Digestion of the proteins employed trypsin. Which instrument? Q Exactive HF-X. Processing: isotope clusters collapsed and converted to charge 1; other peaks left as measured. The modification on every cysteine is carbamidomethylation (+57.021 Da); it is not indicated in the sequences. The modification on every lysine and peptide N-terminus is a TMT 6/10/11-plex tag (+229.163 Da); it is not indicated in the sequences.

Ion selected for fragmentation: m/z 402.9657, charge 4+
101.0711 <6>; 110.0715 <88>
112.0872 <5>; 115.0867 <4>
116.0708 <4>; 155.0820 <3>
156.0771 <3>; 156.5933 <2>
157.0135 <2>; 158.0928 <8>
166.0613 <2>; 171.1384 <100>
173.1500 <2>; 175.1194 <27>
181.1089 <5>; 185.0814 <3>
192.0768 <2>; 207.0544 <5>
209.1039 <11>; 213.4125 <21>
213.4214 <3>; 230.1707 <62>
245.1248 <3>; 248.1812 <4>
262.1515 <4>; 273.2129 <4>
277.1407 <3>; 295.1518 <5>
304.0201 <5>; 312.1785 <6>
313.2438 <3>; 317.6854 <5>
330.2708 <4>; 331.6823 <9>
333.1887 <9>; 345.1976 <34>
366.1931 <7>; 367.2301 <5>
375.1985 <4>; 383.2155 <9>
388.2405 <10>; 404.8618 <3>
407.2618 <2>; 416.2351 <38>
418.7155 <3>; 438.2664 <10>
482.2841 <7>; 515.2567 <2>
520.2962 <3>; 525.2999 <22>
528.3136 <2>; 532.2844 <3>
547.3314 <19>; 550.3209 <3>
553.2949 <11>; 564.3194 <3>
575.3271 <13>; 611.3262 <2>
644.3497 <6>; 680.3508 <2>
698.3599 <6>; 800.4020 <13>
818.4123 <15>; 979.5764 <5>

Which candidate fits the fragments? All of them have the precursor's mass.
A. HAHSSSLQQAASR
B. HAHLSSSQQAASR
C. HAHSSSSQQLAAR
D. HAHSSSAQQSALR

The answer is A.

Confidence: 99%
Assignments: {"immonium Q": 101.07, "immonium H": 110.07, "immonium R-NH3": 112.09, "y1-NH3": 158.09, "y1": 175.12, "whole tag": 230.17, "y2-NH3": 245.12, "y2": 262.15, "b4++": 331.68, "y3": 333.19, "b5-H2O++": 366.19, "b1": 367.23, "b5++": 375.20, "b6++": 418.72, "b2": 438.27, "y5-NH3": 515.26, "y5": 532.28, "a3": 547.33, "b3": 575.33, "b4-H2O": 644.35, "b6-H2O": 818.41}